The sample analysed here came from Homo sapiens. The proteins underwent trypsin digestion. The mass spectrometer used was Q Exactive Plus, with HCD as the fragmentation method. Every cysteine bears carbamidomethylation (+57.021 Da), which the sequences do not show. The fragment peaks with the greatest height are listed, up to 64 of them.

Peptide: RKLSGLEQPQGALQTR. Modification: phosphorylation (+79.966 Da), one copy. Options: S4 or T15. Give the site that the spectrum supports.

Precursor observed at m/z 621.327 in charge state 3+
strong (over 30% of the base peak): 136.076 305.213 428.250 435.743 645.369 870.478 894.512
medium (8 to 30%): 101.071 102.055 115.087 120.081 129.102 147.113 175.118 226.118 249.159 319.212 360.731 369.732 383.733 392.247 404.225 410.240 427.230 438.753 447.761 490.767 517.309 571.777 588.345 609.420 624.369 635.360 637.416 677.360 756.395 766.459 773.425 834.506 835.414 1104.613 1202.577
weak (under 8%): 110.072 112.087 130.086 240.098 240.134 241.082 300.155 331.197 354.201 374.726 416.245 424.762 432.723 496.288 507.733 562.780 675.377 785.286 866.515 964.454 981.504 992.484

The assignment to S4 agrees with y8²⁺ at 435.743, y6 at 645.369 and y8 at 870.478, while the assignment to T15 does not. S4 is the site: RKLS[Phospho]GLEQPQGALQTR.

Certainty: 99%
Peak identities:
- 101.071: immonium Q
- 102.055: immonium E
- 112.087: immonium R-NH3
- 175.118: y1
- 226.118: internal QP
- 300.155: internal GLE
- 319.212: b6-H3PO4²⁺
- 383.733: b7-H3PO4²⁺
- 404.225: y3
- 427.230: y8-NH3²⁺
- 432.723: b7²⁺
- 435.743: y8²⁺
- 447.761: b8-H3PO4²⁺
- 490.767: y9-H2O²⁺
- 496.288: b9-H3PO4²⁺
- 517.309: y4
- 588.345: y5
- 637.416: b6-H3PO4
- 645.369: y6
- 756.395: y7-NH3
- 766.459: b7-H3PO4
- 773.425: y7
- 870.478: y8
- 894.512: b8-H3PO4
- 981.504: y9-NH3
- 992.484: b8